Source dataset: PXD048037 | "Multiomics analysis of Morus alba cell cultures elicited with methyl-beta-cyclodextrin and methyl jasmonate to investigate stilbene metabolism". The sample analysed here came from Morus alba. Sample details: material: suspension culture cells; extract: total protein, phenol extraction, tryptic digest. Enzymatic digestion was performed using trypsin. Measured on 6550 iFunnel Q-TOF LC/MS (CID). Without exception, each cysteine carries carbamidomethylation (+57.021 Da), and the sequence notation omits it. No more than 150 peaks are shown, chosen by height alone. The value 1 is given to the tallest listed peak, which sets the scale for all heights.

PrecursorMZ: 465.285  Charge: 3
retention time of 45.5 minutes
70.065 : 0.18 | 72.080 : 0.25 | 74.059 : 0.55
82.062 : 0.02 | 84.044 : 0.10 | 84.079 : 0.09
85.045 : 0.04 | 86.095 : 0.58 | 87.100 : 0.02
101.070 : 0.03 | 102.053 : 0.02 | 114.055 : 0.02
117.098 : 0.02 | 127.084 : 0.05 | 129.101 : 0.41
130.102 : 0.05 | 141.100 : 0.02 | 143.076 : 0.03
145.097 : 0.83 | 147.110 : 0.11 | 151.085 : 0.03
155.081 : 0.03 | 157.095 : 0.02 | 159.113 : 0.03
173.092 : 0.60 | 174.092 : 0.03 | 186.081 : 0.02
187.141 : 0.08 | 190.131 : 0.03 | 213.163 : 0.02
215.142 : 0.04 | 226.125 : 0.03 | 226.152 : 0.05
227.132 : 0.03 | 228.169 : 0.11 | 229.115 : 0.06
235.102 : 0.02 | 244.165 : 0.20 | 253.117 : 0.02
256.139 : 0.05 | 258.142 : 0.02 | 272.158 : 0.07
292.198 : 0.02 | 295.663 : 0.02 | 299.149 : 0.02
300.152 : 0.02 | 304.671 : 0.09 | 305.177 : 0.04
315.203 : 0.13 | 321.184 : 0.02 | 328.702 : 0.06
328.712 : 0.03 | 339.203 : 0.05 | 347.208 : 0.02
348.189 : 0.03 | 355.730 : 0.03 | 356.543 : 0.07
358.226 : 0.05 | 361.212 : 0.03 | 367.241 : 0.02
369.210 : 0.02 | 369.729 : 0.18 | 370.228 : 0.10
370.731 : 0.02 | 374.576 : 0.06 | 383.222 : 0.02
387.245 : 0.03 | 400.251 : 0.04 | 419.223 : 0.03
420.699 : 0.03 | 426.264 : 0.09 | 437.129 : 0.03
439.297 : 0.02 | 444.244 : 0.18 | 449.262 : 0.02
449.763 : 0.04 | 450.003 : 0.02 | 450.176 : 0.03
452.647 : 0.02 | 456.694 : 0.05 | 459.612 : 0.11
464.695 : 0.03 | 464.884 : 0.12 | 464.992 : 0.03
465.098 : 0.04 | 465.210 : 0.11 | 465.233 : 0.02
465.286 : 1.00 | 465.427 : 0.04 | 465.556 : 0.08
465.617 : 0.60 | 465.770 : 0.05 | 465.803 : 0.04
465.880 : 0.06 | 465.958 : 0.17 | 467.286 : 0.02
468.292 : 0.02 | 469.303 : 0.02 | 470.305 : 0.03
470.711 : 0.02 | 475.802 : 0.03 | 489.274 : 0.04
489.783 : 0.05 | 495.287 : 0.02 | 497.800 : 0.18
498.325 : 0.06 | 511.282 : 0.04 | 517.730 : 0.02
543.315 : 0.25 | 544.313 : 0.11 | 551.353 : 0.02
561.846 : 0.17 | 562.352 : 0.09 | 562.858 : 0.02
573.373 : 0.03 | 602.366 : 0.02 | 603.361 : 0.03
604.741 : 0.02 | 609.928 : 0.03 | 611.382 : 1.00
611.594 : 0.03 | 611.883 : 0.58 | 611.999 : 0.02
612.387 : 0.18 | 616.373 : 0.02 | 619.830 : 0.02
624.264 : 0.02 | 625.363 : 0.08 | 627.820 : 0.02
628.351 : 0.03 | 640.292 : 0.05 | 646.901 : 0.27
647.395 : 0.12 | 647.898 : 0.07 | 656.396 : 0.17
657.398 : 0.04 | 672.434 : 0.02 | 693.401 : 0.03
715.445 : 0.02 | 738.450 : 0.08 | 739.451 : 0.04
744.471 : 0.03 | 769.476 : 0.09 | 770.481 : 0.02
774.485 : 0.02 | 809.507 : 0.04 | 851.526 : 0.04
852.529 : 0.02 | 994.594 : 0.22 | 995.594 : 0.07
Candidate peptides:
  TAVKPQLLVEAPK, probability 0.99
Modified residues: none
Bonds covered: 11 of 12
Protein: VOC domain-containing protein (L484_015849, W9RDZ4)
Peak assignments: 70.065 imm. P, 72.080 imm. V, 74.059 y1²⁺, 84.044 imm. E-H2O, 84.079 imm. K-NH3, 86.095 imm. L/I, 87.100 imm. L/I 13C, 101.070 imm. Q, 129.101 y1-H2O, 130.102 y1-H2O 13C, 145.097 a2, 147.110 y1, 155.081 b2-H2O, 173.092 b2, 228.169 internal VK, 244.165 y2, 272.158 b3, 300.152 internal VEA, 304.671 b6-NH3²⁺, 315.203 y3, 328.702 y6²⁺, 339.203 internal PQL, 361.212 b7-NH3²⁺, 369.729 b7²⁺, 370.228 b7²⁺ 13C, 370.731 b7²⁺ 13C2, 383.222 b4-NH3, 400.251 b4, 426.264 b8²⁺, 444.244 y4, 459.612 p-NH3³⁺, 465.286 p³⁺, 465.617 p³⁺ 13C, 467.286 b9-NH3²⁺, 475.802 b9²⁺, 497.800 y9²⁺, 543.315 y5, 544.313 y5 13C, 551.353 internal PQLLV, 561.846 y10²⁺, 562.352 y10²⁺ 13C, 562.858 y10²⁺ 13C2, 602.366 y11-H2O²⁺, 611.382 y11²⁺, 611.883 y11²⁺ 13C, 612.387 y11²⁺ 13C2, 625.363 b6, 646.901 y12²⁺, 656.396 y6, 657.398 y6 13C, 738.450 b7, 739.451 b7 13C, 769.476 y7, 770.481 y7 13C, 851.526 b8, 852.529 b8 13C, 994.594 y9, 995.594 y9 13C